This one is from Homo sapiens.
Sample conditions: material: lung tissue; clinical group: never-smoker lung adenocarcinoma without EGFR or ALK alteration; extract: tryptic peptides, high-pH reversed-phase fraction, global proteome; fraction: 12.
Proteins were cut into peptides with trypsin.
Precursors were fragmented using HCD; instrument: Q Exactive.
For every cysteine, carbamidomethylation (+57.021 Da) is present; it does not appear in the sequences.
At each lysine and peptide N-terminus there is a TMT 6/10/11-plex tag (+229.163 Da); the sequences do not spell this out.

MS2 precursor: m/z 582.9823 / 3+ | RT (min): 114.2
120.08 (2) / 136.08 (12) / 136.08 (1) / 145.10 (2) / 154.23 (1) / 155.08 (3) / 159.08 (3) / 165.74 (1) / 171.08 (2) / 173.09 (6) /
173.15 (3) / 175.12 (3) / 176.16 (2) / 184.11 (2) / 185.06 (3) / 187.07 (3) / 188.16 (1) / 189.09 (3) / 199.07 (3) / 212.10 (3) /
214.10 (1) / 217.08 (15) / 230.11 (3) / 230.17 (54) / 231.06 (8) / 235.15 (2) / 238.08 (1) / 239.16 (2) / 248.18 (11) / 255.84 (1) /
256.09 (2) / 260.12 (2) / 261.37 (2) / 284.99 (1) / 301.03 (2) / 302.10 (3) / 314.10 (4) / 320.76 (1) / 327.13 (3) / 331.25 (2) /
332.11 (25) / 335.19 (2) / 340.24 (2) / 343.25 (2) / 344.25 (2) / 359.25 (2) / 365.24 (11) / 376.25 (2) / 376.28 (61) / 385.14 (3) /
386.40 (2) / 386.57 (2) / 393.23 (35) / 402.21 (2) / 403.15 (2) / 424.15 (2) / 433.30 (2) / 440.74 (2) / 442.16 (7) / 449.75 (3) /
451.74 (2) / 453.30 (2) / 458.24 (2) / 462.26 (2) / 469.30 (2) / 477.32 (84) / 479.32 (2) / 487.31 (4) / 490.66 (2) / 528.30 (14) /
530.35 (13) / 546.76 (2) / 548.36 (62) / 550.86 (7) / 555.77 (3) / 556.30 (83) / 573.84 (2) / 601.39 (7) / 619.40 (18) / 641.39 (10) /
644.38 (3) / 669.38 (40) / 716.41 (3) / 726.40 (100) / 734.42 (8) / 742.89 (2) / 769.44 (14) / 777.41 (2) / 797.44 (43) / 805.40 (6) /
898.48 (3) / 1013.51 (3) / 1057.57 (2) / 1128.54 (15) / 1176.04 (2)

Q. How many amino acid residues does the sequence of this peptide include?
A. 12 amino acid residues.

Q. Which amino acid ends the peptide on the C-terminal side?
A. Lysine (K)

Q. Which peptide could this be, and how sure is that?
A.
#1 YYIGATDDAATK (secure, 99%)

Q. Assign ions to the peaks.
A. Y immonium = 136.08, internal AT-CO = 145.10, internal AT-H2O = 155.08, internal DA-CO = 159.08, internal AT = 173.09, internal DA = 187.07, internal TD-CO = 189.09, internal TD-H2O = 199.07, internal GAT-H2O = 212.10, internal TD = 217.08, internal GAT = 230.11, whole tag = 230.17, internal DD = 231.06, y2++ = 239.16, internal DDA = 302.10, internal TDD-H2O = 314.10, internal TDD = 332.11, y1-NH3 = 359.25, a1 = 365.24, y1 = 376.28, b1 = 393.23, internal ATDD = 403.15, y2 = 477.32, a2 = 528.30, y3-H2O = 530.35, y3 = 548.36, b2 = 556.30, y4-H2O = 601.39, y4 = 619.40, a3 = 641.39, b3 = 669.38, y5-H2O = 716.41, b4 = 726.40, y5 = 734.42, a5 = 769.44, b5 = 797.44, b6 = 898.48, b7 = 1013.51, b8 = 1128.54

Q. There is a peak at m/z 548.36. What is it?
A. m/z 548.36 = y3; the last 3 residues (ATK), charge 1+.

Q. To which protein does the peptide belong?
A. Mesencephalic astrocyte-derived neurotrophic factor (MANF, P55145), residues 76 to 87.